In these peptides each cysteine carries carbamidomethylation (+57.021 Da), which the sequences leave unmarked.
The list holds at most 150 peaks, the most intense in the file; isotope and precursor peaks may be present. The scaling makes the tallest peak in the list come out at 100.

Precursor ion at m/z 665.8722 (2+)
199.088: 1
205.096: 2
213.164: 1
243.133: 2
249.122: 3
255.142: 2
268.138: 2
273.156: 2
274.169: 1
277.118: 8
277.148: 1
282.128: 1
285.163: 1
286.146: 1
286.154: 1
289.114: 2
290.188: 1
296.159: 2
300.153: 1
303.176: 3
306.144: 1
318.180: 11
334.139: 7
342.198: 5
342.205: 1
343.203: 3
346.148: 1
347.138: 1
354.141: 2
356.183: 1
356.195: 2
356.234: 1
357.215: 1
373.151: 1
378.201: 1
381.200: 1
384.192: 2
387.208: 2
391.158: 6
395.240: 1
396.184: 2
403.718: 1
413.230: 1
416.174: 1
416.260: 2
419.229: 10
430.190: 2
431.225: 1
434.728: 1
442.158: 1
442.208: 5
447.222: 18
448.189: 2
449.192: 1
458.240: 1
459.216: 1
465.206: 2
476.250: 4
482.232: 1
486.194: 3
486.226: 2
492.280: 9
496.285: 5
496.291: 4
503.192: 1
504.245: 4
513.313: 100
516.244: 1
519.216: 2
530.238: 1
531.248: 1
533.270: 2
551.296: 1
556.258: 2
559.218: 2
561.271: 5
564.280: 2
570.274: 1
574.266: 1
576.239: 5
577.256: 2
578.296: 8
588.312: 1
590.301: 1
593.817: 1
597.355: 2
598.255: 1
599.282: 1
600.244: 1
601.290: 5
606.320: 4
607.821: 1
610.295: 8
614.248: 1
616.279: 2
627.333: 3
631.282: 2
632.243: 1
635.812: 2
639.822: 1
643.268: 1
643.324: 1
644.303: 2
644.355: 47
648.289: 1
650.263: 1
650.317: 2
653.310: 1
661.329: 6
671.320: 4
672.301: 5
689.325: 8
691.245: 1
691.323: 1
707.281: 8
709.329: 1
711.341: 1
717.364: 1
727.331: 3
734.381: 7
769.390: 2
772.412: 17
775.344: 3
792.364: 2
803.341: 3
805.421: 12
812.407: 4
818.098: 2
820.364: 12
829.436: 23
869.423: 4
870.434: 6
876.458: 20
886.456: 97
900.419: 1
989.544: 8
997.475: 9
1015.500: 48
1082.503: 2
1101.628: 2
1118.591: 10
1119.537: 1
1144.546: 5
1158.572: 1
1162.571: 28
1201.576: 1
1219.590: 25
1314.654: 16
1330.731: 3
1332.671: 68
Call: VLELAAQNPTFK, 0.90
PTMs: none | Theoretical neutral mass: 1329.7293 Da | Matched intensity: 10% | Source protein: Xanthine dehydrogenase, molybdenum binding subunit apoprotein (Fjoh_4200, A5FC64) | Taxon: Flavobacterium johnsoniae | Order not fixed by the main ion series: V1-L2, P9-K12
Marked peaks:
492.28: y4
606.32: y5
734.38: y6
805.42: y7
876.46: y8
989.54: y9
1118.59: y10
342.20: b3
597.36: b6
378.20: y3-NH3
588.31: y5-H2O
717.36: y6-NH3
607.82: y11-NH3^2+
1330.73: precursor
Probable co-eluting peptide: IGFEGGQMPLQR/2 at m/z 666.84, with y2 303.18, b3 318.18, y3 416.26, b4 447.22, b5 504.25, y4 513.31, y5 644.36, b7 689.33, y6 772.41, b8 820.36, y7 829.44, y8 886.46, y9 1015.50, y10 1162.57, y11 1219.59

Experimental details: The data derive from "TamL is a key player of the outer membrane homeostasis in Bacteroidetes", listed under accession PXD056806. Sampled organism(s): Flavobacterium johnsoniae. Sample details: medium: CYE medium. Enzyme: trypsin. Data acquired on timsTOF Pro.